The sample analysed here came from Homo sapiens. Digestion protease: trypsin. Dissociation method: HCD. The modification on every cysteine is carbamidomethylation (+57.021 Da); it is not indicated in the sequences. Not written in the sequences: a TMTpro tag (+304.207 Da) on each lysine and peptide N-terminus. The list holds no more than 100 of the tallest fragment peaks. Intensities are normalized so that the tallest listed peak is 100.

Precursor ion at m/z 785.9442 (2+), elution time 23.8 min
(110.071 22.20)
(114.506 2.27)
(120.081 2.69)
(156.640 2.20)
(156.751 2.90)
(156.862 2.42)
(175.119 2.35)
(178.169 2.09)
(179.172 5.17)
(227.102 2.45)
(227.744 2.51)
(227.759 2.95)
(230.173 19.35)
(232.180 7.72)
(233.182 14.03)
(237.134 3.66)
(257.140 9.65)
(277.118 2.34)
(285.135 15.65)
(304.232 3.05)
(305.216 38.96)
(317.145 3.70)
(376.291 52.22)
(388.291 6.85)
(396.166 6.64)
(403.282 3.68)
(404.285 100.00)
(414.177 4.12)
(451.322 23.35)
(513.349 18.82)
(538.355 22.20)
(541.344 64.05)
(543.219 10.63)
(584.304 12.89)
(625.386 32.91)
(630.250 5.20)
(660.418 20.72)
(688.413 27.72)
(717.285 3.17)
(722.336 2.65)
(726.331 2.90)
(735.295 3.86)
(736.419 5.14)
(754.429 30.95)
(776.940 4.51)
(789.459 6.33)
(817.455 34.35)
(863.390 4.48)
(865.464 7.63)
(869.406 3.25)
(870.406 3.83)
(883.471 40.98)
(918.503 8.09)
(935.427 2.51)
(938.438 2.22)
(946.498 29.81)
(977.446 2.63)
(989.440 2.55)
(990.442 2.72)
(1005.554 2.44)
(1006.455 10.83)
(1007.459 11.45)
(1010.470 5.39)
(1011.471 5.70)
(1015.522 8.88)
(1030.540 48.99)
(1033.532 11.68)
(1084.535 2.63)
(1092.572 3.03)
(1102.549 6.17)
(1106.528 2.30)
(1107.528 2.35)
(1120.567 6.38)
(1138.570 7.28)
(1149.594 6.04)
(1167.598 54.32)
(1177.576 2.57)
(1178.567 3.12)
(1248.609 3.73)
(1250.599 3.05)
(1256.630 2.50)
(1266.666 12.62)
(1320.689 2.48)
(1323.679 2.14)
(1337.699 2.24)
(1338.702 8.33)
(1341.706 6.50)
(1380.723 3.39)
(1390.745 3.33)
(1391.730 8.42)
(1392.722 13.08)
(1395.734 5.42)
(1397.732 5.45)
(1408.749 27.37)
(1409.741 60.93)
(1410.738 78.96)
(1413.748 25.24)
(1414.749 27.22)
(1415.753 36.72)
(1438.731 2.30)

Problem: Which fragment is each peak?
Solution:
451.322 → y1
538.355 → y2
625.386 → y3
754.429 → y4
883.471 → y5
1030.540 → y6
1167.598 → y7
584.304 → y7^2+
404.285 → b1
541.344 → b2
688.413 → b3
817.455 → b4
946.498 → b5
1033.532 → b6
1120.567 → b7
736.419 → y4-18
865.464 → y5-18
1149.594 → y7-18
1015.522 → b6-18
1102.549 → b7-18
376.291 → a1
513.349 → a2
660.418 → a3
789.459 → a4
918.503 → a5
1092.572 → a7
776.940 → parent-18^2+
257.140 → internal HF-28
277.118 → internal FE
285.135 → internal HF
396.166 → internal HFE-18
414.177 → internal HFE
543.219 → internal HFEE
110.071 → imm(H)
120.081 → imm(F)
305.216 → whole tag

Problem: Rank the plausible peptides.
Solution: VHFEESSK
How sure: almost certain
Alternatives: nothing close